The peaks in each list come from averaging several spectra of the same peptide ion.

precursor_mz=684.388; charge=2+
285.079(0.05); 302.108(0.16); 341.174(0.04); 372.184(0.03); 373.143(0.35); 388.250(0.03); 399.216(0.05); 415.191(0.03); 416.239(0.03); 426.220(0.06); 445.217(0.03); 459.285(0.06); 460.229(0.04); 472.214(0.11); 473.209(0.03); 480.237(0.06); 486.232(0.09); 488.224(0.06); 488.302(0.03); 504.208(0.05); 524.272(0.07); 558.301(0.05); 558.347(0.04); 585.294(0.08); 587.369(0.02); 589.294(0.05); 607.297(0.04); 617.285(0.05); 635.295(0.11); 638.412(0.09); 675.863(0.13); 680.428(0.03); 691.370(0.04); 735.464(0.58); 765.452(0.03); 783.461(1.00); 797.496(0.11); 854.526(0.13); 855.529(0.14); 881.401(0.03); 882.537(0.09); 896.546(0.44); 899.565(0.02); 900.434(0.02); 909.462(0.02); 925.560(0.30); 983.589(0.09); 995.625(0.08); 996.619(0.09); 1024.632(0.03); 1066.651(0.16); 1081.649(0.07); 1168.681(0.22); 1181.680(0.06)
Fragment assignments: 783.461 y7 | 896.546 y8 | 373.143 b3 | 1066.651 y10 | 302.108 b2 | 675.863 prec-17^2 | 472.214 b4 | 996.619 y9 iso1 | 995.625 y9 | 585.294 b5 | 524.272 internal-PQVAQ | 459.285 y4 | 1181.680 y11 | 399.216 internal-DAVL | 558.347 y5 | 388.250 y3 | 473.209 b4 iso1 | 909.462 b8
Top candidate: WDAVLPQVAQLK 99%
PTMs: none
Theoretical neutral mass: 1366.7609 Da
Intensity explained: 50%
Stretches of unproven order: P6-Q7, Q10-K12

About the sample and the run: Organism(s): Zea mays. Acquired with CID fragmentation.